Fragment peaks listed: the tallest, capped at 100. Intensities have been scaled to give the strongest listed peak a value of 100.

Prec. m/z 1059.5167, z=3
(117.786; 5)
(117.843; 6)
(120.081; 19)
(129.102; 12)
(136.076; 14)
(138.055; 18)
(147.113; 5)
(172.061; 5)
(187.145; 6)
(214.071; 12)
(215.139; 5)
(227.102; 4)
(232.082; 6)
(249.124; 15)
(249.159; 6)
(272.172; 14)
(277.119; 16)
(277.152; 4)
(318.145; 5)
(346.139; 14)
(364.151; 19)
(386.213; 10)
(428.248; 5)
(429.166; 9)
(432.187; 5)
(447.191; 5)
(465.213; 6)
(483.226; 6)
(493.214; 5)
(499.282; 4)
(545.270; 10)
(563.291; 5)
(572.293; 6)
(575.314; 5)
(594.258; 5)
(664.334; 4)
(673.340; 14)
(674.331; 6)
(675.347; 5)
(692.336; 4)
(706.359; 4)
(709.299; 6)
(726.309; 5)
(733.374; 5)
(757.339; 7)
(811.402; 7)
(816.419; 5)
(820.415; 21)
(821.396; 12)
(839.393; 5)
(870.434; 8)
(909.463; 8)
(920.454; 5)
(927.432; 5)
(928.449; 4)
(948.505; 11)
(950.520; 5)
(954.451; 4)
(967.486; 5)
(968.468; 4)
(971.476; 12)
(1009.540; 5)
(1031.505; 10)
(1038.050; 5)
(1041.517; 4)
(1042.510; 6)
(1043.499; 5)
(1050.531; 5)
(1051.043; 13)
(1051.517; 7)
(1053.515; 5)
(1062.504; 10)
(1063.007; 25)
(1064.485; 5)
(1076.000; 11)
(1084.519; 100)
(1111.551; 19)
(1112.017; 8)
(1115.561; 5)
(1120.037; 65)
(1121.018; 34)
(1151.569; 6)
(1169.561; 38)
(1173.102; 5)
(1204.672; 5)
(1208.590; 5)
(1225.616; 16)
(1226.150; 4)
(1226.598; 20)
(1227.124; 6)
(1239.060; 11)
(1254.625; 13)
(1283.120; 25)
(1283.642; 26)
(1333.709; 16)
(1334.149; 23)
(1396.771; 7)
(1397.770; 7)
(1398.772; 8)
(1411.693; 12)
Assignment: FESFTGGLVAPESDTNLWNYKFTWNPR, 99%
Precursor mass error: +7.7 ppm | Intensity explained: 52% | Bonds covered: 19 of 26 | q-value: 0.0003 | Taxon: Cellulophaga lytica | Neutral mass: 3175.528 Da | Peptide ends: one end was not made by the enzyme
Assigned peaks:
y17^2+	1084.519
y18^2+	1120.037
y19^2+	1169.561
y22^2+	1283.120
y6	820.415
y8	1111.551
imm. F	120.081
b3	364.151
b2	277.119
y9	1225.616
a2	249.124
y2	272.172
imm. Y	136.076
b3-18	346.139
y5	673.340
y21^2+	1254.625
b8-18	821.396
y10	1411.693
y15^2+	971.476
y7	948.505
y17-17^2+	1076.000
y3	386.213
PESD internal	429.166
y13^2+	870.434
y12-17^2+	811.402
y4	572.293
b7	726.309
b8	839.393
b9-18	920.454
b5-18	594.258
parent-18^3+	1053.515
y9-17	1208.590
b4-18	493.214
y10^2+	706.359
PE internal	227.102

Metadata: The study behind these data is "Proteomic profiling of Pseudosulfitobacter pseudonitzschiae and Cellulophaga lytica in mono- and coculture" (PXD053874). Organisms in this study: Cellulophaga lytica and Pseudosulfitobacter pseudonitzschiae. Conditions of this sample: material: cells from agar colonies; medium: RMAR agar (1.2% agar). The digest was prepared with trypsin. The spectra come from Orbitrap Exploris 480, and fragmentation was by HCD.